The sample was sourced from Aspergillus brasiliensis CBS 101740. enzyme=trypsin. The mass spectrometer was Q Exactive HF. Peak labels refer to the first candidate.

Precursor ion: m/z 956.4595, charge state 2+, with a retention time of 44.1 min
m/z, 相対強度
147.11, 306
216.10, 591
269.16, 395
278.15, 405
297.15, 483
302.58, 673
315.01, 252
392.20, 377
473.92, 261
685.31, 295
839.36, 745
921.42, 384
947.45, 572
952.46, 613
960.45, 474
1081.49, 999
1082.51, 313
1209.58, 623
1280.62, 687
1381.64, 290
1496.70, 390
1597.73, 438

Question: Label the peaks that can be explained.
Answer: 147.11 = y1 +K | 278.15 = y2 +M | 392.20 = y3 +N | 839.36 = y8 | 952.46 = y9 +I | 1081.49 = y10 +E | 1209.58 = y11 +K | 1280.62 = y12 +A | 1496.70 = y14 +DT | 1597.73 = y15 +T | 216.10 = b3 +AGS | 960.45 = b10 | 297.15 = b4-H2O | 685.31 = b8-H2O | 947.45 = prec-H2O^2

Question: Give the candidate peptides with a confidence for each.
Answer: AGSVTDTAKEITTGGMNMK
Certainty: 0.99
Other possibilities: none